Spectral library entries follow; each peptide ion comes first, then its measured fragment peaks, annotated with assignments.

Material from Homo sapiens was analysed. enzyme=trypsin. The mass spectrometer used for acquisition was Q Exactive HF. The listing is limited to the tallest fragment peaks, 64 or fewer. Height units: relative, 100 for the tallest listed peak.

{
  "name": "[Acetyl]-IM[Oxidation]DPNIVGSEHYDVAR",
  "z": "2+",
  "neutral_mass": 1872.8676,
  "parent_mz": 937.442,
  "mz_array": [102.583,128.107,130.890,143.117,173.415,175.119,180.102,193.133,197.130,211.144,212.103,221.128,224.090,246.155,285.127,303.139,325.187,327.128,336.155,345.224,354.164,412.214,418.165,424.256,440.213,460.247,623.314,629.263,678.344,724.323,728.860,742.343,760.372,889.420,923.645,976.458,1033.469,1132.538,1142.518,1245.613,1456.711,1571.732],
  "intensity_array": [3.8,38.2,3.9,5.7,4.1,6.6,29.0,6.2,4.3,6.3,31.1,4.6,4.8,6.9,28.7,14.3,24.3,4.5,4.9,36.1,4.5,5.1,32.2,5.5,5.1,8.0,9.9,7.5,7.6,6.3,37.9,24.7,19.6,7.7,5.0,5.5,100.0,78.5,6.7,15.1,32.2,7.0],
  "ann": ["","a1","","","","y1","","","","","internal PN","","","y2","b2-H2O","b2","internal PNI","internal DPN","","y3","b3-CH4SO","","b3","internal PNIV","internal DPNI","y4","y5","b5","b6-CH4SO","b6-H2O","y13++","b6","y6","y7","","y8","y9","y10","","y11","y13","y14"]
}
Match probability: 0.85